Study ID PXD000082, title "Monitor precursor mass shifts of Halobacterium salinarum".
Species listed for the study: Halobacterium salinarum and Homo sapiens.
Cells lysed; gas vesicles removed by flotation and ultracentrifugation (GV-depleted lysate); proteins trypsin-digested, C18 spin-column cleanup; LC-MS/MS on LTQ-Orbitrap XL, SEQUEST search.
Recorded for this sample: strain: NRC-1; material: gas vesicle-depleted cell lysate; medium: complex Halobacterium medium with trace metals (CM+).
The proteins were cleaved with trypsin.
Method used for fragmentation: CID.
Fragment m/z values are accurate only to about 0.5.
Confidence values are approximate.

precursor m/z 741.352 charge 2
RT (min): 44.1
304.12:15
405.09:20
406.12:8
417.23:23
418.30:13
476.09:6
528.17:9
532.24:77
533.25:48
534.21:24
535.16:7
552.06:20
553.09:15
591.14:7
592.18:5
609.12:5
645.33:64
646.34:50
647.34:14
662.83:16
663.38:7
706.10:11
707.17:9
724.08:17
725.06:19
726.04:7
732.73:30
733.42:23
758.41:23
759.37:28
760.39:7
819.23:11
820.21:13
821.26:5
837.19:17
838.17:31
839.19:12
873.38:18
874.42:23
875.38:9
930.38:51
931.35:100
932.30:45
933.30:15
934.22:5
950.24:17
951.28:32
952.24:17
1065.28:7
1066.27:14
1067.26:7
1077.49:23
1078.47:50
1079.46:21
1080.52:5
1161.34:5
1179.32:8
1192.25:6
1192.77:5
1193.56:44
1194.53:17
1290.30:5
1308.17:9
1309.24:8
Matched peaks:
y2 +ER 304.12
y3 +L 417.23
y4 +D 532.24
y5 +I 645.33
y6 +I 758.41
y7 +D 873.38
y8 +G 930.38
y9 +F 1077.49
b4 405.09
b5 +F 552.06
b6 +G 609.12
b7 +D 724.08
b8 +I 837.19
b9 +I 950.24
b10 +D 1065.28
b6-H2O 591.14
b8-H2O 819.23
b4 M+1 406.12
Peptide matches: {"TGMDFGDIIDLER": 0.99}
Mods: none
Elemental formula: C63H100N16O23S
Matched intensity: 33%
Bonds covered: 8 of 12
Protein: Elongation factor 2 (fusA, Q9HM85)
Position in protein: 220-232
Observed mass: 1480.689 Da
Order taken from the database: T1-D4, E12-R13